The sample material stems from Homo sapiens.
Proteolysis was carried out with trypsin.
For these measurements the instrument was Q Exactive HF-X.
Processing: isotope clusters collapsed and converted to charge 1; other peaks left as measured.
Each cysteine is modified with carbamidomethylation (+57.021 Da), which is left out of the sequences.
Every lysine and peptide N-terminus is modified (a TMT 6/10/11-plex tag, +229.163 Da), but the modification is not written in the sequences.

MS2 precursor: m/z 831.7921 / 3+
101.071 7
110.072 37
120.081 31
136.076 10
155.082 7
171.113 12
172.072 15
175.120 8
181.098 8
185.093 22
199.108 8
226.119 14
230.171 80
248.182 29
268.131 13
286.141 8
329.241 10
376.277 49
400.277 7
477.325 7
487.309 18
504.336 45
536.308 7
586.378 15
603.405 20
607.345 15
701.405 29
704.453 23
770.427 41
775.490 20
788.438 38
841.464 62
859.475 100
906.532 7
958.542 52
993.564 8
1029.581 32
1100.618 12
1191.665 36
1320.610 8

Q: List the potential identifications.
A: VASVDSAVAATTPTSMATVQK
Posterior probability: 0.99

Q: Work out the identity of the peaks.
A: 859.475: b7, 230.171: whole tag, 841.464: b7-H2O, 958.542: b8, 376.277: y1, 504.336: y2, 770.427: b6-H2O, 788.438: b6, 1191.665: y9, 1029.581: b9, 701.405: b5, 704.453: y4, 775.490: y5, 603.405: y3, 487.309: b3, 586.378: b4, 268.131: internal-PTS-H2O, 171.113: internal-AV, 1100.618: b10, 329.241: b1, 199.108: internal-TP, 181.098: internal-TP-H2O, 993.564: y7, 286.141: internal-PTS, 906.532: y6, 400.277: b2, 101.071: imm(Q)

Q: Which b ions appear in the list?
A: b1, b2, b3, b4, b5, b6, b7, b8, b9 and b10.

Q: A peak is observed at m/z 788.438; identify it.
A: The ion b6 gives the peak at m/z 788.438; it corresponds to the first 6 residues (VASVDS), charge 1+.

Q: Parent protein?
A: Protein CUSTOS (CUSTOS, Q96C57), residues 200 to 220.

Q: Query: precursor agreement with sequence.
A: A theoretical m/z of 831.7927 puts the error at -0.7 ppm.